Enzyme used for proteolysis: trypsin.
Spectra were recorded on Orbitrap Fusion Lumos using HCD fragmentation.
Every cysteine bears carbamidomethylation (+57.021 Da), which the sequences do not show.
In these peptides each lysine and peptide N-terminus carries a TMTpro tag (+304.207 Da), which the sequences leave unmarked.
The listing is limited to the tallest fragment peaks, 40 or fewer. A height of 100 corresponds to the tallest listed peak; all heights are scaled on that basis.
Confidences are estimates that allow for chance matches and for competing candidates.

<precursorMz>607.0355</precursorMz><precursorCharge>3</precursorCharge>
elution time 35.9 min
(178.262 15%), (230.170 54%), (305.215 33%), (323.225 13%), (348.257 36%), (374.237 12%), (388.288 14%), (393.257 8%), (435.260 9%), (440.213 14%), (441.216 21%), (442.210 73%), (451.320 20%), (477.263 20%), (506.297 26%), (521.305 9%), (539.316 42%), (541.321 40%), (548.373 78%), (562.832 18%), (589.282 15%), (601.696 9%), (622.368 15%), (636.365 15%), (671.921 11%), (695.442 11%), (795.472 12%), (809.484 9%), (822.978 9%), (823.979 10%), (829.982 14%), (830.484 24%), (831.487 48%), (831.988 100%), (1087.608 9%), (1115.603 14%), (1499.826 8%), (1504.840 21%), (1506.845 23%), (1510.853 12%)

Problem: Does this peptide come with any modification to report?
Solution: No, nothing to report.

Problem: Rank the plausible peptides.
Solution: GDKTNFPK (0.99)

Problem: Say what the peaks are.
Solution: 451.32 [y1]; 548.37 [y2]; 695.44 [y3]; 809.48 [y4]; 671.92 [y6 2+]; 477.26 [b2]; 562.83 [b5 2+]; 636.37 [b6 2+]; 305.22 [tag ion]

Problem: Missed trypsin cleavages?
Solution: The enzyme failed to cut after K3, giving a count of 1.

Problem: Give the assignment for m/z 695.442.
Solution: The signal at m/z 695.442 is annotated y3: the last 3 residues (FPK), charge 1+.